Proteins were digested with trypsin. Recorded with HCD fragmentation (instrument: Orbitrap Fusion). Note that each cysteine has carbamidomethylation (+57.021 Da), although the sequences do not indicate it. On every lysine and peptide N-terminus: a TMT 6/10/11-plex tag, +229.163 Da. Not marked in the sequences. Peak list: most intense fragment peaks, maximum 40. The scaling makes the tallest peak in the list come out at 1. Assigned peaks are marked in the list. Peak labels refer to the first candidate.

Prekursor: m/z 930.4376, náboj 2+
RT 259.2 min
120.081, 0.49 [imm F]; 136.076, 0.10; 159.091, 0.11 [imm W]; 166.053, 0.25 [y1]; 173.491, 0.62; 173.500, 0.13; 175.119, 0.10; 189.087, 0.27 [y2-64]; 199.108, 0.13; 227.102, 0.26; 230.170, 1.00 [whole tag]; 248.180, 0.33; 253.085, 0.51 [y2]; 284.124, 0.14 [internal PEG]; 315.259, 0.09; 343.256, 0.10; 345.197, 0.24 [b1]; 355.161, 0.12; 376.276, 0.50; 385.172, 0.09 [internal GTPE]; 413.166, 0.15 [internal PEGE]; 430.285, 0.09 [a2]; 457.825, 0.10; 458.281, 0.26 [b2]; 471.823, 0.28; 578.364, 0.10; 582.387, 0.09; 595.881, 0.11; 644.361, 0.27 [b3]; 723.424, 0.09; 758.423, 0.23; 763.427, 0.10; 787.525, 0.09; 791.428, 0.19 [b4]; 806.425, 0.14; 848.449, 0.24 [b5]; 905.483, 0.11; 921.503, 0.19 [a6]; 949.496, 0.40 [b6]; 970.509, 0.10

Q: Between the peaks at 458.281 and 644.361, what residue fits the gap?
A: The separation is 186.080, consistent with tryptophan (W) at residue mass 186.079.

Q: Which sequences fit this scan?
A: DIWFGTPEGEFVSM(+15.99)
Reliability: confident
Other contenders: none close